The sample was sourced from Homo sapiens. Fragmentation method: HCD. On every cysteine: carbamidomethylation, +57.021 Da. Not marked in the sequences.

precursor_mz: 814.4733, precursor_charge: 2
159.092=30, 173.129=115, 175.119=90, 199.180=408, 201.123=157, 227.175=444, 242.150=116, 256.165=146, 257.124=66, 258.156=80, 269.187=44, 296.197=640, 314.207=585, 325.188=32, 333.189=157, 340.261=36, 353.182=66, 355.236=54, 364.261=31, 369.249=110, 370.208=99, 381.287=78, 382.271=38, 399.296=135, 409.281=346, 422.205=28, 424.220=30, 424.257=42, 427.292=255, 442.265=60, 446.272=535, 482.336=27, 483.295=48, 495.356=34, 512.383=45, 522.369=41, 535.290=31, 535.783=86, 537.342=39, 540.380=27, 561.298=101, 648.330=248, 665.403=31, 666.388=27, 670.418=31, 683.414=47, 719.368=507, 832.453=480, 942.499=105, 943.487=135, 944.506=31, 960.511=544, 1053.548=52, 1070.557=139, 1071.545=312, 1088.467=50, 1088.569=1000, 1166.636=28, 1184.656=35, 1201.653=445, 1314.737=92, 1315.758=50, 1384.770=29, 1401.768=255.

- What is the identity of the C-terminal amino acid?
  R, that is, arginine.

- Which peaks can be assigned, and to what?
  - LS-CO internal, 173.129
- y1, 175.119
- a2, 199.180
- LS internal, 201.123
- b2, 227.175
- IQ internal, 242.150
- QQ internal, 257.124
- y2-H2O, 258.156
- b3-H2O, 296.197
- b3, 314.207
- y3, 333.189
- LIQ internal, 355.236
- IQQ internal, 370.208
- a4, 399.296
- b4-H2O, 409.281
- b4, 427.292
- SLIQ internal, 442.265
- y4, 446.272
- LIQQ internal, 483.295
- a5, 512.383
- b5-H2O, 522.369
- y10-H2O++, 535.783
- b5, 540.380
- y5, 561.298
- y6, 648.330
- y7, 719.368
- y8, 832.453
- y9-H2O, 942.499
- y9-NH3, 943.487
- y9, 960.511
- y10-H2O, 1070.557
- y10-NH3, 1071.545
- y10, 1088.569
- y11, 1201.653
- y12, 1314.737
- y13, 1401.768

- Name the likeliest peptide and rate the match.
  #1 LLSLIQQLASDLGTR - secure

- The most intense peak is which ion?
  m/z 1088.569 is assigned as y10, that is, the last 10 residues (QQLASDLGTR), charge 1+.

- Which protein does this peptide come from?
  Enhancer of mRNA-decapping protein 4 (EDC4, Q6P2E9), residues 1318 to 1332.

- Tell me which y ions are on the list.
  y1, y3, y4, y5, y6, y7, y8, y9, y10, y11, y12 and y13.